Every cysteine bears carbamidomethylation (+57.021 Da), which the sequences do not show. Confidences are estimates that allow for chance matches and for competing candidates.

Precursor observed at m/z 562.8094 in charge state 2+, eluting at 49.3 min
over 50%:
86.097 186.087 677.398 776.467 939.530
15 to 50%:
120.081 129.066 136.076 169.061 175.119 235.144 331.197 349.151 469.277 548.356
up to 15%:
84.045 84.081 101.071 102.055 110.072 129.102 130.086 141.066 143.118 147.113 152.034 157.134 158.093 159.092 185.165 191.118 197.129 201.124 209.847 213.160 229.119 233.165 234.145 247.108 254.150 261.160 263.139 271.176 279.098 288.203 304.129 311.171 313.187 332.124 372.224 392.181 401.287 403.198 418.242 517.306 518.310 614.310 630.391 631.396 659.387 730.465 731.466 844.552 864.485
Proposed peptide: GQYVEFLLR
Confidence in the match: 99%
Close rivals: nothing close
Mods: none
Formula: C53H81N13O14
Calculated monoisotopic mass: 1123.6026 Da
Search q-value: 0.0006
Protein: 2-Polyprenylphenol hydroxylase (H16_A3024, Q0K7C2)
Protein's organism: Cupriavidus necator
Precursor neutral mass: 1123.604 Da
Peptide ends: one end was not made by the enzyme
Residues whose order the peaks leave open: G1-Q2
Assignments:
y1: 175.119
y2: 288.203
y3: 401.287
y4: 548.356
y5: 677.398
y6: 776.467
y7: 939.530
b2: 186.087
b3: 349.151
y2-NH3: 271.176
y5-H2O: 659.387
b2-NH3: 169.061
b3-NH3: 332.124
a2: 158.093
internal-VE-CO: 201.124
internal-VE: 229.119
internal-FL-CO: 233.165
internal-YV-CO: 235.144
internal-FL: 261.160
internal-YV: 263.139
internal-YVE: 392.181
Imm-E-H2O: 84.045
Imm-L/I: 86.097
Imm-Q: 101.071
Imm-E: 102.055
Imm-F: 120.081
Imm-Y: 136.076

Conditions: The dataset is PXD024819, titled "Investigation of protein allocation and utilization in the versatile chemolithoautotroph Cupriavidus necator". The sample analysed here came from Cupriavidus necator H16. Sample conditions: strain: H16 (DSM 428); genome: GCA_000009285.2; material: whole cells; setting: chemostat steady state; medium: minimal medium, ammonium limitation (fructose carbon source); dilution rate: 0.25 per hour. Digestion of the proteins employed trypsin. MS instrument: Q Exactive HF | fragmentation: HCD.